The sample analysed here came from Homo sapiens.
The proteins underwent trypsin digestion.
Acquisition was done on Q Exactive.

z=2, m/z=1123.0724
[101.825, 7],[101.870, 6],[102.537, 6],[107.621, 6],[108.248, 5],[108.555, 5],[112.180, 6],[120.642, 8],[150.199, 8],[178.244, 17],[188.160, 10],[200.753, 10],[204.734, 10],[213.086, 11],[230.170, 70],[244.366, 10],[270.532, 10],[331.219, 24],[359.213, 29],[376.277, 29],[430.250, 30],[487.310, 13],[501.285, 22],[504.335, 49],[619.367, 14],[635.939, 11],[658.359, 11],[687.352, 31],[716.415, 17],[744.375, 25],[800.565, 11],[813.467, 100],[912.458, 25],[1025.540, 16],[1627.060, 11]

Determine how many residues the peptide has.
Number of residues: 17.

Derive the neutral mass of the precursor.
By the relation M = (m/z − 1.00728) × 2, M is 2244.130 Da.

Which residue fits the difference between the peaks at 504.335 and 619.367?
Observed 115.032, residue mass 115.027, matched to aspartate (D).

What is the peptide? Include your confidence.
[TMT6plex]-EAAGEGPALYEDPPDQK[TMT6plex] (firm)

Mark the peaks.
213.086 is int DP, 230.170 is intact tag, 331.219 is a1+, 359.213 is b1+, 376.277 is y1+, 430.250 is b2+, 487.310 is y2-NH3+, 501.285 is b3+, 504.335 is y2+, 619.367 is y3+, 687.352 is b5+, 716.415 is y4+, 744.375 is b6+, 813.467 is y5+, 912.458 is b8+, 1025.540 is b9+

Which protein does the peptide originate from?
DNA repair nuclease/redox regulator APEX1 (APEX1, P27695), residues 36 to 52.

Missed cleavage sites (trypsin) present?
Zero.

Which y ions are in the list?
y1, y2, y3, y4 and y5.